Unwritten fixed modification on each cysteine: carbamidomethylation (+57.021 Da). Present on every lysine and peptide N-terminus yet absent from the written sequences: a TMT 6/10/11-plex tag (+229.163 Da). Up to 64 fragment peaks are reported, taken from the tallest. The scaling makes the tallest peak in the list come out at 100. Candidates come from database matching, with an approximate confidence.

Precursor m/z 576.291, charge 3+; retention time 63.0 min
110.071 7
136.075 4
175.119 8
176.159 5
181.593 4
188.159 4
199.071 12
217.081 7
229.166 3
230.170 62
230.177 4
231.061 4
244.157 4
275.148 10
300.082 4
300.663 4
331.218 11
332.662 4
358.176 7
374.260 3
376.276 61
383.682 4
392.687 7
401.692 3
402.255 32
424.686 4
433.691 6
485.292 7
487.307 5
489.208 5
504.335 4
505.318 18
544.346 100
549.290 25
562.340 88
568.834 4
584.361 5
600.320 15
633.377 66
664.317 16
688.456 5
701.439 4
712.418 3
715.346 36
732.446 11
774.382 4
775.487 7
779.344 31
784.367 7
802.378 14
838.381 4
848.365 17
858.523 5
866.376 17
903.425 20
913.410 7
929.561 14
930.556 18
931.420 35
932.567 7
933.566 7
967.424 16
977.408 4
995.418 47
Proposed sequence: TAM(+15.99)DDSEVAGEK
Match confidence: 0.99
Modifications: oxidation on M3; Monoisotopic mass: 1725.8497 Da; Share of listed intensity explained: 68%; Bond coverage: 11 of 11; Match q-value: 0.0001; Neutral mass: 1725.851 Da
Ion assignments:
110.071 7 none
136.075 4 none
175.119 8 none
176.159 5 none
181.593 4 none
188.159 4 none
199.071 12 int SE-H2O
217.081 7 int SE
229.166 3 none
230.170 62 tag ion
230.177 4 none
231.061 4 int DD
244.157 4 y2-H2O++
275.148 10 none
300.082 4 none
300.663 4 none
331.218 11 b1+
332.662 4 none
358.176 7 none
374.260 3 a2+
376.276 61 y1+
383.682 4 none
392.687 7 none
401.692 3 none
402.255 32 b2+
424.686 4 none
433.691 6 none
485.292 7 b3-CH4SO+
487.307 5 y2-H2O+
489.208 5 none
504.335 4 none
505.318 18 y2+
544.346 100 none
549.290 25 b3+
562.340 88 y3+
568.834 4 none
584.361 5 none
600.320 15 b4-CH4SO+
633.377 66 y4+
664.317 16 b4+
688.456 5 none
701.439 4 none
712.418 3 none
715.346 36 b5-CH4SO+
732.446 11 y5+
774.382 4 none
775.487 7 none
779.344 31 b5+
784.367 7 none
802.378 14 b6-CH4SO+
838.381 4 a6+
848.365 17 b6-H2O+
858.523 5 none
866.376 17 b6+
903.425 20 none
913.410 7 none
929.561 14 none
930.556 18 none
931.420 35 b7-CH4SO+
932.567 7 none
933.566 7 none
967.424 16 a7+
977.408 4 b7-H2O+
995.418 47 b7+

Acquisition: Sample species: Sus scrofa domesticus. The sample: material: lung tissue; tmt mix: control and hydrogen sulfide inhalation lung samples; fraction: fraction 4. Digestion protease: trypsin. Spectra were acquired by HCD fragmentation; the instrument was Orbitrap Fusion Lumos.